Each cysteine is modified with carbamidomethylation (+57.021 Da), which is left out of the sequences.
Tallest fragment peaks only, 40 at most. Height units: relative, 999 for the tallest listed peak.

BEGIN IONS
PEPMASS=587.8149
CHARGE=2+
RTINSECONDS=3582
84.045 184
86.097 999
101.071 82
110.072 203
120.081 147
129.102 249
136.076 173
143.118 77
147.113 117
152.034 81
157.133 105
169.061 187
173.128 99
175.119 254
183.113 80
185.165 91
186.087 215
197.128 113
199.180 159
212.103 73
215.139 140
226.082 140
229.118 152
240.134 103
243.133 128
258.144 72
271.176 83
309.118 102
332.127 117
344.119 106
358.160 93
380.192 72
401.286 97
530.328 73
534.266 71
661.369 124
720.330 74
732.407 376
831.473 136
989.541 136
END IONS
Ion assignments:
- 175.119: y1
- 401.286: y3
- 530.328: y4
- 661.369: y5
- 732.407: y6
- 831.473: y7
- 989.541: y9
- 186.087: b2
- 271.176: y2-NH3
- 169.061: b2-NH3
- 226.082: b3-NH3
- 215.139: EI-CO internal
- 240.134: GTV-H2O internal
- 243.133: EI internal
- 258.144: GTV internal
- 332.127: AME internal
- 84.045: E-H2O immonium
- 86.097: L/I immonium
- 101.071: Q immonium
Leading candidate: GQGTVAMEILR 0.99
Calculated monoisotopic mass: 1173.6176 Da
Precursor mass error: -2.0 ppm
Explained intensity: 60%
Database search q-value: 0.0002
Protein's organism: Saccharomyces cerevisiae
Neutral mass: 1173.615 Da

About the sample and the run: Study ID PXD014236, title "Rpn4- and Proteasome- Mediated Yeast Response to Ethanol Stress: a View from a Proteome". The sample was obtained from Saccharomyces cerevisiae. Experimental condition: medium: YPD. The enzyme used for digestion was trypsin. The measurements were made on Q Exactive HF.